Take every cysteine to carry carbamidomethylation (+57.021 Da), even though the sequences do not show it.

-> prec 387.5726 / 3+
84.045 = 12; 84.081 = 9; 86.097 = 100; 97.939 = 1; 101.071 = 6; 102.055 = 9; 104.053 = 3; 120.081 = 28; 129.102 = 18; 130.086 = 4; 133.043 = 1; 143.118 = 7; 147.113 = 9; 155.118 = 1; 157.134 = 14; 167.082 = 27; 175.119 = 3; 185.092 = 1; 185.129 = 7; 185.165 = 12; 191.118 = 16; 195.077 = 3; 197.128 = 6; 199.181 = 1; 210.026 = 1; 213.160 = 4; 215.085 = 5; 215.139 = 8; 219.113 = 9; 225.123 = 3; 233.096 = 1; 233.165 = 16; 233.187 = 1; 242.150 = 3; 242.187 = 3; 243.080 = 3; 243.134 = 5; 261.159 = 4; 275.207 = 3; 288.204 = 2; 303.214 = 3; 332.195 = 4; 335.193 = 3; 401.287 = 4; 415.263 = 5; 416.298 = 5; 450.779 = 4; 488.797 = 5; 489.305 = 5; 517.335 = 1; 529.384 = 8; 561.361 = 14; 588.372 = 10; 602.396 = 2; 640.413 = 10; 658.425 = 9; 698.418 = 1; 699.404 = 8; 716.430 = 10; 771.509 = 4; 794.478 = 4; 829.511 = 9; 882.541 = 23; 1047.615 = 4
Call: IAFLQAELKK
Assignment confidence: 99%
PTMs: none
Precursor mass error: -0.5 ppm
Intensity explained: 65%
Bond coverage: 8 of 9
Neutral mass: 1159.696 Da
Order not shown by the fragments: E7-L8
Fragment matches:
- imm. E-H2O, 84.045
- imm. K-NH3, 84.081
- imm. L/I, 86.097
- imm. Q, 101.071
- imm. E, 102.055
- imm. F, 120.081
- y1-H2O, 129.102
- y1-NH3, 130.086
- y1, 147.113
- a2, 157.134
- b2, 185.129
- internal AF-CO, 191.118
- internal EL-CO, 215.139
- internal AF, 219.113
- internal EL-H2O, 225.123
- internal FL-CO, 233.165
- internal LQ, 242.150
- internal LK, 242.187
- internal EL, 243.134
- internal FL, 261.159
- y2, 275.207
- b3, 332.195
- y7++, 415.263
- y8++, 488.797
- y4, 517.335
- y5, 588.372
- y6-H2O, 698.418
- y6-NH3, 699.404
- y6, 716.430
- y7, 829.511
- y9, 1047.615

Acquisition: The origin of the sample is Nematostella vectensis. The proteins were cleaved with trypsin. Instrument of acquisition: Q Exactive. Multiply charged fragments may be listed at their singly charged m/z, since the data were charge-deconvoluted.